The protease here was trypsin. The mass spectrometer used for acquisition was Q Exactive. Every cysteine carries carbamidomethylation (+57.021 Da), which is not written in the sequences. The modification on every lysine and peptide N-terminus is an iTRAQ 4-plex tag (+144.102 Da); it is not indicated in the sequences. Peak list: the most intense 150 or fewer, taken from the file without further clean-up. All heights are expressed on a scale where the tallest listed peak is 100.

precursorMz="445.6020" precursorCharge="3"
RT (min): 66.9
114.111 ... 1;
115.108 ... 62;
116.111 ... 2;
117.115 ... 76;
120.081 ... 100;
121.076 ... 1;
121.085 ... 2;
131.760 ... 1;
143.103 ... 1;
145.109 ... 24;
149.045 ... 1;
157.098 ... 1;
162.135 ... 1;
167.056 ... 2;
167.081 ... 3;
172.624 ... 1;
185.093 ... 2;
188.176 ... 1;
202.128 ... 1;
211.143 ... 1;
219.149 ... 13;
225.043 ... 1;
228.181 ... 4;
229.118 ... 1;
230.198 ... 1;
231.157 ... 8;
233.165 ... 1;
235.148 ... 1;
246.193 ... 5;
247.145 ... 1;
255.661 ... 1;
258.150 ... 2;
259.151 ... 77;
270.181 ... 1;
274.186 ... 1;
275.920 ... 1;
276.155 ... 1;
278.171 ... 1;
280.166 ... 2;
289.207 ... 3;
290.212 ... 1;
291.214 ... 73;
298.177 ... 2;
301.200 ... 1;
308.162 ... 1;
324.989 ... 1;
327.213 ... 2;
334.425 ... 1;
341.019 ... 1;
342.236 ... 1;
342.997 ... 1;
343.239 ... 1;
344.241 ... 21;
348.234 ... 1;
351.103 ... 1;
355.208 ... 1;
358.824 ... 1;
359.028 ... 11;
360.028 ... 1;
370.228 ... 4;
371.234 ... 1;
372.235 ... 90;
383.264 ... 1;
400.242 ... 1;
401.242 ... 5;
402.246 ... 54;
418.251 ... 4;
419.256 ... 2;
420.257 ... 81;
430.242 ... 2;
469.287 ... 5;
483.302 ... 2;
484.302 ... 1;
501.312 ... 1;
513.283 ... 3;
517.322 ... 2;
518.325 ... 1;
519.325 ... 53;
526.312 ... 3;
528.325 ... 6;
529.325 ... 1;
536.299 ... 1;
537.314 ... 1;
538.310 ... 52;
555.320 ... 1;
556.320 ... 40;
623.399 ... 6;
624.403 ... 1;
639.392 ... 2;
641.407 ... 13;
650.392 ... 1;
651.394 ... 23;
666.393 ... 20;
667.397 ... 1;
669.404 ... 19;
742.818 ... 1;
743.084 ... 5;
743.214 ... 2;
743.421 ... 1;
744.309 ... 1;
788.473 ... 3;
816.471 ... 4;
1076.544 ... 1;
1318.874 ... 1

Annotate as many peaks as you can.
[(120.081, "imm. F"), (372.235, "b2"), (420.257, "y2"), (259.151, "b1"), (117.115, "tag reporter"), (291.214, "y1"), (115.108, "tag reporter"), (402.246, "y2-H2O"), (519.325, "y3"), (538.310, "b4-H2O"), (556.320, "b4"), (145.109, "tag ion"), (651.394, "b5-H2O"), (344.241, "a2"), (666.393, "y4"), (669.404, "b5"), (219.149, "internal FV-CO"), (641.407, "a5"), (231.157, "a1"), (528.325, "a4"), (469.287, "b3"), (816.471, "b6"), (788.473, "a6"), (167.081, "internal PS-H2O"), (121.085, "imm. F M+1"), (116.111, "tag reporter"), (298.177, "internal IPS"), (280.166, "internal IPS-H2O"), (185.093, "internal PS"), (247.145, "internal FV"), (667.397, "y4 M+1"), (274.186, "y1-NH3"), (229.118, "internal VE"), (529.325, "a4 M+1"), (501.312, "y3-H2O"), (114.111, "tag reporter"), (157.098, "internal PS-CO"), (355.208, "b2-NH3"), (211.143, "internal IP")]

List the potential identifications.
NIPSLFVEK
Confidence: 0.99

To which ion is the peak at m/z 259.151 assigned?
m/z 259.151 represents b1, namely the first residue (N), charge 1+.